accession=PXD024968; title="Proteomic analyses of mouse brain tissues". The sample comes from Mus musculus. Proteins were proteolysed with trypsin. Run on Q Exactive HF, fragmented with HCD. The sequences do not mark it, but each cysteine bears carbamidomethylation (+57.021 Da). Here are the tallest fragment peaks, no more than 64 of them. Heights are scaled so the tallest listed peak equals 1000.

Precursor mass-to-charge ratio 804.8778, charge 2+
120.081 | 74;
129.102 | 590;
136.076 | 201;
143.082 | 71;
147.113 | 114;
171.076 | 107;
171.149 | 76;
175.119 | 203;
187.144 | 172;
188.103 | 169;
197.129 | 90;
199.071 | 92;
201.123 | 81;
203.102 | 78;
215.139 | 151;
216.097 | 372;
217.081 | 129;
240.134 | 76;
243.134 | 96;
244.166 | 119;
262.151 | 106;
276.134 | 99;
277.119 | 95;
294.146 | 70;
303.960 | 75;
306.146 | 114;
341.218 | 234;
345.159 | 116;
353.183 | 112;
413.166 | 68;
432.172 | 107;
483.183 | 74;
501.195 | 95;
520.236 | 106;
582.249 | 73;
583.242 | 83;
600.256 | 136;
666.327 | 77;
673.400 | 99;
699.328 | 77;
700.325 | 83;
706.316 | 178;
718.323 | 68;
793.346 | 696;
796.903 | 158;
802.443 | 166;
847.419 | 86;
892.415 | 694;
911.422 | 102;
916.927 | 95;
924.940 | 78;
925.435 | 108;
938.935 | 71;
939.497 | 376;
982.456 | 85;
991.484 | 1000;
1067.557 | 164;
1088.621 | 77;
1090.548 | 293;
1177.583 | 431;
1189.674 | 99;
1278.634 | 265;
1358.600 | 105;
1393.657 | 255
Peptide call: NTDTSVVVSWEESR
Estimated confidence: 0.99
Theoretical neutral mass: 1607.7427 Da
Backbone bonds with an ion: 11 of 13
Source protein: Myomesin-1 (Myom1, Q62234)
Location: 730-743
Organism: Mus musculus
Neutral mass: 1607.741 Da
Annotation:
120.081 | 74 = unknown;
129.102 | 590 = unknown;
136.076 | 201 = unknown;
143.082 | 71 = unknown;
147.113 | 114 = unknown;
171.076 | 107 = unknown;
171.149 | 76 = unknown;
175.119 | 203 = y1+;
187.144 | 172 = unknown;
188.103 | 169 = a2+;
197.129 | 90 = unknown;
199.071 | 92 = b2-NH3+;
201.123 | 81 = unknown;
203.102 | 78 = unknown;
215.139 | 151 = unknown;
216.097 | 372 = b2+;
217.081 | 129 = int TD;
240.134 | 76 = unknown;
243.134 | 96 = unknown;
244.166 | 119 = unknown;
262.151 | 106 = y2+;
276.134 | 99 = unknown;
277.119 | 95 = unknown;
294.146 | 70 = unknown;
303.960 | 75 = unknown;
306.146 | 114 = unknown;
341.218 | 234 = unknown;
345.159 | 116 = unknown;
353.183 | 112 = unknown;
413.166 | 68 = unknown;
432.172 | 107 = b4+;
483.183 | 74 = unknown;
501.195 | 95 = b5-H2O+;
520.236 | 106 = y4+;
582.249 | 73 = unknown;
583.242 | 83 = unknown;
600.256 | 136 = b6-H2O+;
666.327 | 77 = unknown;
673.400 | 99 = unknown;
699.328 | 77 = b7-H2O+;
700.325 | 83 = unknown;
706.316 | 178 = y5+;
718.323 | 68 = unknown;
793.346 | 696 = y6+;
796.903 | 158 = unknown;
802.443 | 166 = unknown;
847.419 | 86 = unknown;
892.415 | 694 = y7+;
911.422 | 102 = unknown;
916.927 | 95 = unknown;
924.940 | 78 = unknown;
925.435 | 108 = unknown;
938.935 | 71 = unknown;
939.497 | 376 = unknown;
982.456 | 85 = unknown;
991.484 | 1000 = y8+;
1067.557 | 164 = unknown;
1088.621 | 77 = unknown;
1090.548 | 293 = y9+;
1177.583 | 431 = y10+;
1189.674 | 99 = unknown;
1278.634 | 265 = y11+;
1358.600 | 105 = unknown;
1393.657 | 255 = y12+